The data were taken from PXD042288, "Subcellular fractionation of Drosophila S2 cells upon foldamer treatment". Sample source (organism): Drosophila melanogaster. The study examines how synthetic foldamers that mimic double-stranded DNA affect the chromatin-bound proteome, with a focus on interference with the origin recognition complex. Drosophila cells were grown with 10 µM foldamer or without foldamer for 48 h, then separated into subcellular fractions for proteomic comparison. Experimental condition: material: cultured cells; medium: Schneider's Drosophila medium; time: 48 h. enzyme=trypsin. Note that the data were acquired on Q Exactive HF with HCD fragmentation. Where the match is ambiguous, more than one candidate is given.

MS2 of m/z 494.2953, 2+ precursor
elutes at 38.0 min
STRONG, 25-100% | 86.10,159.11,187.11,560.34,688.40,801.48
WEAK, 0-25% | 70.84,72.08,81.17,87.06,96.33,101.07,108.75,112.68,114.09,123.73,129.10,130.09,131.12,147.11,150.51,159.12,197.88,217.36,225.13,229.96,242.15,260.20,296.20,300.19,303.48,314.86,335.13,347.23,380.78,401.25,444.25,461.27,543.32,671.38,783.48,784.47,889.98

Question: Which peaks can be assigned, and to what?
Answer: 147.11 y_1 +K | 260.20 y_2 +L | 347.23 y_3 +S | 461.27 y_4 +N | 560.34 y_5 +V | 688.40 y_6 +Q | 801.48 y_7 +L | 401.25 y_7 2+ | 187.11 b_2 +SV | 300.19 b_3 +L | 129.10 y_1-H2O | 130.09 y_1-NH3 | 444.25 y_4-NH3 | 543.32 y_5-NH3 | 671.38 y_6-NH3 | 783.48 y_7-H2O | 784.47 y_7-NH3 | 159.11 a_2 | 242.15 internal-LQ | 72.08 Imm-V | 86.10 Imm-L/I | 87.06 Imm-N | 101.07 Imm-Q

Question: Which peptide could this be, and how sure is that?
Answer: {"SVLQVNSLK": "99%"}

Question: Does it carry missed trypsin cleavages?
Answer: Zero.

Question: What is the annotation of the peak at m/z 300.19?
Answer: That's b_3 at m/z 300.19, in other words the first 3 residues (SVL), charge 1+.